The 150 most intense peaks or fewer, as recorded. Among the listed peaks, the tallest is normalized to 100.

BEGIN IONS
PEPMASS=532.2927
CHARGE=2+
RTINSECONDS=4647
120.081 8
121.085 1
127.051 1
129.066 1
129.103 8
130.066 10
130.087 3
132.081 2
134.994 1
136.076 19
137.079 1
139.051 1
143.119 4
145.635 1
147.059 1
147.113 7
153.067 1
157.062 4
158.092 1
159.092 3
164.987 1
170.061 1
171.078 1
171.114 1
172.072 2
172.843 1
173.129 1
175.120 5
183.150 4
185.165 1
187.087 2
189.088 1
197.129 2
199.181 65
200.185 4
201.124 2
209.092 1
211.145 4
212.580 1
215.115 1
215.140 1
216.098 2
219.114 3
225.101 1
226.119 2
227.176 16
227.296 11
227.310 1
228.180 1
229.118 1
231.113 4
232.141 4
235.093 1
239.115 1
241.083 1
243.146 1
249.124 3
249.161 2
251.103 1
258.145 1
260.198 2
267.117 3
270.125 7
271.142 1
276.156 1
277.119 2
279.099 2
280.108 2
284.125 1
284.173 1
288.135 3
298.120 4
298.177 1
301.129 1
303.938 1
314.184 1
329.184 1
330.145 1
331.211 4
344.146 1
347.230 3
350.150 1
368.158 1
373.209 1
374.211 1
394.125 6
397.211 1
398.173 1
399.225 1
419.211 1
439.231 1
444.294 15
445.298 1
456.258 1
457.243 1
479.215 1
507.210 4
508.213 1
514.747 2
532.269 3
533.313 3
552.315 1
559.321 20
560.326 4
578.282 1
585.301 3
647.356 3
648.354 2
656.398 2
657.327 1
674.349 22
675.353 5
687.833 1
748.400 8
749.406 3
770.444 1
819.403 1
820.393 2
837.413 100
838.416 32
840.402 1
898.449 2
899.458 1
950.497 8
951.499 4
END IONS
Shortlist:
#1 LIYDDLVGR [near certain, 99%]
Modifications: none
Error: -0.1 ppm
Explained intensity: 65%
Residues whose order the peaks leave open: none
Explained peaks: y_1 at 175.120; y_2 at 232.141; y_3 at 331.211; y_4 at 444.294; y_5 at 559.321; y_6 at 674.349; y_7 at 837.413; y_7²⁺ at 419.211; y_8 at 950.497; b_2 at 227.176; y_1-NH3 at 158.092; y_2-NH3 at 215.115; y_3-NH3 at 314.184; y_6-NH3 at 657.327; y_7-H2O at 819.403; y_7-NH3 at 820.393; a_2 at 199.181; int. DL-CO at 201.124; int. DL at 229.118; int. YD-CO at 251.103; int. YD at 279.099; int. DDL at 344.146; int. YDD at 394.125; int. IYDD at 507.210; Y immonium at 136.076; Y immonium iso1 at 137.079; a_2 iso1 at 200.185; b_2 iso1 at 228.180; y_4 iso1 at 445.298; int. IYDD iso1 at 508.213; y_5 iso1 at 560.326; y_6 iso1 at 675.353; y_7 iso1 at 838.416; y_8 iso1 at 951.499

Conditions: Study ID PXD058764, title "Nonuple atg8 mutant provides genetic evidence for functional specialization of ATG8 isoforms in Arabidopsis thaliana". The sample is from Arabidopsis thaliana. Recorded for this sample: strain: Col-0; material: seedlings, 7-day-old; extract: streptavidin pull-down of biotinylated proteins, on-bead trypsin digest. Protease for the digest: trypsin. Recorded with HCD fragmentation (instrument: Orbitrap Exploris 480).